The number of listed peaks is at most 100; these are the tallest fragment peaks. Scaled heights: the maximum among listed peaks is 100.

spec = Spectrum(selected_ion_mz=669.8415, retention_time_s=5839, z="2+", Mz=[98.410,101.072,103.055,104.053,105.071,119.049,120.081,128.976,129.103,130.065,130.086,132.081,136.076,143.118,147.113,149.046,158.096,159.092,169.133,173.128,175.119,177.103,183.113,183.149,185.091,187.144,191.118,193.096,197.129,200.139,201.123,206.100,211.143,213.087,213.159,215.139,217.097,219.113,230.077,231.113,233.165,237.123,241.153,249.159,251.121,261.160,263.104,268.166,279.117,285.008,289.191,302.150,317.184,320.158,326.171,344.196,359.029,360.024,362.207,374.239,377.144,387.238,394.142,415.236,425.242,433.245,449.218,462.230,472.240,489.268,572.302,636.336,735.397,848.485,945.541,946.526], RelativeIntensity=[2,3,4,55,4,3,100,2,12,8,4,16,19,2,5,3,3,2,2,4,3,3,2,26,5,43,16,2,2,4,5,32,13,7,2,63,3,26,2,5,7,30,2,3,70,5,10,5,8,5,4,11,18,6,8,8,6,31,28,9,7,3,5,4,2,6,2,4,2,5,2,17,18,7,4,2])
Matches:
1) MFDPIVFDNLK 0.99
Precursor error: -0.4 ppm
Share of listed intensity explained: 39%
Bond coverage: 8 of 10
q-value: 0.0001
Protein match: Group-specific protein (BG04_4284, A0A0B6AHU9)
Location: 1-11
Matched peaks: y(1) (147.113), y(3) (374.239), y(4) (489.268), y(5) (636.336), y(6) (735.397), y(7) (848.485), y(8) (945.541), b(2) (279.117), b(3) (394.142), y(1)-H2O (129.103), y(1)-NH3 (130.086), y(4)-NH3 (472.240), a(2) (251.121), DPI internal (326.171), FDN internal (377.144), DPIV internal (425.242), imm. M (104.053), imm. F (120.081)

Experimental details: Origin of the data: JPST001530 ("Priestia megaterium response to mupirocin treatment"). Sample source (organism): Priestia megaterium NBRC 15308 = ATCC 14581. Sample conditions: strain: NBRC 15308 (ATCC 14581). Digestion of the proteins employed trypsin. Instrument: Q Exactive.